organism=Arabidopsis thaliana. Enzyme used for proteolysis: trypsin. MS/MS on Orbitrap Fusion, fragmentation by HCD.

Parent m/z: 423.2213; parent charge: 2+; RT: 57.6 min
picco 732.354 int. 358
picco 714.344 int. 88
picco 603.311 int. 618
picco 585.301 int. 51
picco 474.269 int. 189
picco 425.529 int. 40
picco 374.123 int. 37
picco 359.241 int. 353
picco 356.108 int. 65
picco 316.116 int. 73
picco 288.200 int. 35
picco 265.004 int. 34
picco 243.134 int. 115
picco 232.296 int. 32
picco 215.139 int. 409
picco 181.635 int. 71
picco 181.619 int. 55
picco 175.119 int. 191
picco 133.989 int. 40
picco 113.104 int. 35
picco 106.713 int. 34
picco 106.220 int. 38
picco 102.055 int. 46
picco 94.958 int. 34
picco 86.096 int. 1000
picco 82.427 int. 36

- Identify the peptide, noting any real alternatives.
  1) LEEDAIR (0.99)

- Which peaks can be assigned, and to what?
  y1 +R 175.119 | y2 +I 288.200 | y3 +A 359.241 | y4 +D 474.269 | y5 +E 603.311 | y6 +E 732.354 | b2 +LE 243.134 | y5-H2O 585.301 | y6-H2O 714.344 | a2 215.139 | int. EDA 316.116 | int. EED-H2O 356.108 | int. EED 374.123 | Imm-L/I 86.096 | Imm-E 102.055